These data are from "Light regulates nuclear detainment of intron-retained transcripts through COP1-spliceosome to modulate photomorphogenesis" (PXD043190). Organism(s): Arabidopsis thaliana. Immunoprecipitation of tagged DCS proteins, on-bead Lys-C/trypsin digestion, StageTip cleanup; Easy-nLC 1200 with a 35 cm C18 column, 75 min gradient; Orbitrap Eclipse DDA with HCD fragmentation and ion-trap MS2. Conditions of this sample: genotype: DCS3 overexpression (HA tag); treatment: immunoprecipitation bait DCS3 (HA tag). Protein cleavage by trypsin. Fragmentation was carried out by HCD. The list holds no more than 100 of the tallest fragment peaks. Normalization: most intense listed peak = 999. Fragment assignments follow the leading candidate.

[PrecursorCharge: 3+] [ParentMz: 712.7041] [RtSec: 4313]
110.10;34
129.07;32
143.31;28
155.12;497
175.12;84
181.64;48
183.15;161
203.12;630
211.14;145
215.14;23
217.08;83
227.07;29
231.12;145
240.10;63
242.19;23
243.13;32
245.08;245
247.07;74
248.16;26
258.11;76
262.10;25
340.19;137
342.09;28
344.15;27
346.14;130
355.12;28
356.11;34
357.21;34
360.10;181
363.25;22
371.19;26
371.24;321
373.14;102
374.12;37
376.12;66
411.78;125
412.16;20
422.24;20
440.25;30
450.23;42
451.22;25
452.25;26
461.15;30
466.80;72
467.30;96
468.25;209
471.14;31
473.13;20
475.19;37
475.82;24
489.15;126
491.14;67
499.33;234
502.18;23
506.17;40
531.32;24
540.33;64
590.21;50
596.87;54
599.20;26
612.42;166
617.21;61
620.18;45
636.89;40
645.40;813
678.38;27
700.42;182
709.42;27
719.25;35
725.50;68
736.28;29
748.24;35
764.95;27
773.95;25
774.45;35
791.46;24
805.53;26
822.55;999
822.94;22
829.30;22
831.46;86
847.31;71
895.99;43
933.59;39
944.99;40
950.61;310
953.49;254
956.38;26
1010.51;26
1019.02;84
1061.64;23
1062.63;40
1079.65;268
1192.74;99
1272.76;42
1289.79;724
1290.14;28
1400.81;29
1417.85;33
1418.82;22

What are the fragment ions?
y1+ +R = 175.12 | y3+ +PV = 371.24 | y4+ +K = 499.33 | y5+ +I = 612.42 | y6+ +I = 725.50 | y6++ = 363.25 | y7+ +P = 822.55 | y7++ = 411.78 | y8+ +Q = 950.61 | y9+ +E = 1079.65 | y9++ = 540.33 | y10+ +L = 1192.74 | y10++ = 596.87 | y11+ +P = 1289.79 | y11++ = 645.40 | y12+ +Q = 1417.85 | y12++ = 709.42 | y13++ +E = 773.95 | y14++ +D = 831.46 | y15++ +E = 895.99 | y16++ +D = 953.49 | y17++ +M = 1019.02 | b2+ +VM = 231.12 | b3+ +D = 346.14 | b4+ +E = 475.19 | b5+ +D = 590.21 | b6+ +E = 719.25 | b7+ +Q = 847.31 | y7-NH3+ = 805.53 | y8-NH3+ = 933.59 | y8-NH3++ = 467.30 | y9-H2O+ = 1061.64 | y9-NH3+ = 1062.63 | y9-H2O++ = 531.32 | y11-NH3+ = 1272.76 | y11-NH3++ = 636.89 | y12-NH3+ = 1400.81 | y12-H2O++ = 700.42 | y13-H2O++ = 764.95 | y16-NH3++ = 944.99 | y17-NH3++ = 1010.51 | b7-H2O+ = 829.30 | a2+ = 203.12 | internal PL-CO = 183.15 | internal PL = 211.14 | internal LE-CO = 215.14 | internal DE-CO = 217.08 | internal DE-H2O = 227.07 | internal EQ-H2O = 240.10 | internal IK = 242.19 | internal LE = 243.13 | internal DE = 245.08 | internal MD = 247.07 | internal EQ = 258.11 | internal PLE = 340.19 | internal DED-H2O = 342.09 | internal DEQ-H2O = 355.12 | internal EDE-H2O = 356.11 | internal DED = 360.10 | internal LEQ = 371.19 | internal DEQ = 373.14 | internal EDE = 374.12 | internal MDE = 376.12 | internal EQPL = 468.25 | internal DEDE = 489.15 | internal MDED = 491.14 | internal EDEQ = 502.18 | internal PLEQPI = 678.38 | y13++ iso1 = 774.45

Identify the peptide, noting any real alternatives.
* VMDEDEQPLEQPIIKPVR - 99%